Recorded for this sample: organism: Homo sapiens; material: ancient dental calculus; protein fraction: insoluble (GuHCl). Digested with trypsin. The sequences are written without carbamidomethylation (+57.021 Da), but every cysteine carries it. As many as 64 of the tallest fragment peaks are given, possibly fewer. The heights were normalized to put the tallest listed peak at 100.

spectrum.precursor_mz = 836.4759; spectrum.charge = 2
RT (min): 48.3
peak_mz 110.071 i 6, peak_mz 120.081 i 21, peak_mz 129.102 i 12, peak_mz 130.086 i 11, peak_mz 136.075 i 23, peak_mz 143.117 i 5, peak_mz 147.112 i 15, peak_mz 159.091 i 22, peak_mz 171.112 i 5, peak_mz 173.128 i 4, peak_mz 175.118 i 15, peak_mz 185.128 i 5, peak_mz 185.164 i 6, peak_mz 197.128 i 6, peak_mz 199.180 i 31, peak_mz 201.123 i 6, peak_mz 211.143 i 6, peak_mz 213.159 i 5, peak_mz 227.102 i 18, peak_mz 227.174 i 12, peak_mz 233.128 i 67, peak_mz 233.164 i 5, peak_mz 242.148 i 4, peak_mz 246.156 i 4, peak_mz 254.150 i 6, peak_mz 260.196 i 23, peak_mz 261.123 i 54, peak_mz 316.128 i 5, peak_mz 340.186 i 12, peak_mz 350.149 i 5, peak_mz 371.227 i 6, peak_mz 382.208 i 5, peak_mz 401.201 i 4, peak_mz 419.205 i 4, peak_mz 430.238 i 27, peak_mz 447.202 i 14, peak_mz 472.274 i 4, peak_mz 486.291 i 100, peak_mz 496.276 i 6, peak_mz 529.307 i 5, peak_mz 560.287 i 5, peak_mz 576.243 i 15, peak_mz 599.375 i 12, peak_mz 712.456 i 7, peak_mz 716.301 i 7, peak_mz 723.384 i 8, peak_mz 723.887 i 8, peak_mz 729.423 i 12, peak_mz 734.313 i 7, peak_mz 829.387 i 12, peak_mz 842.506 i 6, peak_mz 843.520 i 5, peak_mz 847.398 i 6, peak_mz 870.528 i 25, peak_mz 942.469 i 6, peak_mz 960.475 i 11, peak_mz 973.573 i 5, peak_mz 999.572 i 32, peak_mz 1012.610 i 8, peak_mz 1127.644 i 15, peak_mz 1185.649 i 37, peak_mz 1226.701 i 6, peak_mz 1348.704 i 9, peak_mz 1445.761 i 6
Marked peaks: nothing assigned
Suggested sequence: no confident match
Measured neutral mass: 1670.937 Da